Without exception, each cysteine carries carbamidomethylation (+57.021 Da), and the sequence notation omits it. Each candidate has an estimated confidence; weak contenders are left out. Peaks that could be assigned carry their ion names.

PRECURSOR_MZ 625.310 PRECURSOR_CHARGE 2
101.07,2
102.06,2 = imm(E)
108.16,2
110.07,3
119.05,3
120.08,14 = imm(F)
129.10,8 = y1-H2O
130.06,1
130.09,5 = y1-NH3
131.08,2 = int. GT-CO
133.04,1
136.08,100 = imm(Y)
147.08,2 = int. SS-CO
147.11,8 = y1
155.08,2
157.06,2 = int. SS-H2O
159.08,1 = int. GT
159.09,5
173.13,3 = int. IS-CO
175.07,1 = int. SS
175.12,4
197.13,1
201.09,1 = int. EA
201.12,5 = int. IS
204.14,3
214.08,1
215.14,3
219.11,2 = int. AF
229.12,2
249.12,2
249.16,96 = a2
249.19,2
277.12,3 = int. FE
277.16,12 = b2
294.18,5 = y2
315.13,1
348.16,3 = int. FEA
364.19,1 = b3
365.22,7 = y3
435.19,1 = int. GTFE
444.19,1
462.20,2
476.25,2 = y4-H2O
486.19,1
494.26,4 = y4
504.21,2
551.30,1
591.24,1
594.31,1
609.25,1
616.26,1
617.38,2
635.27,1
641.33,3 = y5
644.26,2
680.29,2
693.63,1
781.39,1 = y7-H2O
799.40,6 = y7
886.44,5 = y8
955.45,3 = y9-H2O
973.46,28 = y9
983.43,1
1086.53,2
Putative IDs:
  YISSGTFEAFK [0.99]
Modified residues: none
Formula: C59H84N12O18
Calculated mass: 1248.6027 Da
Matched intensity: 84%
Cleavages seen: 8 of 10
Protein's organism: Salmo salar
Order not shown by the fragments: Y1-I2, G5-T6

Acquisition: Origin (species): Salmo salar. Protease: trypsin. Instrument: Q Exactive; fragmentation: HCD.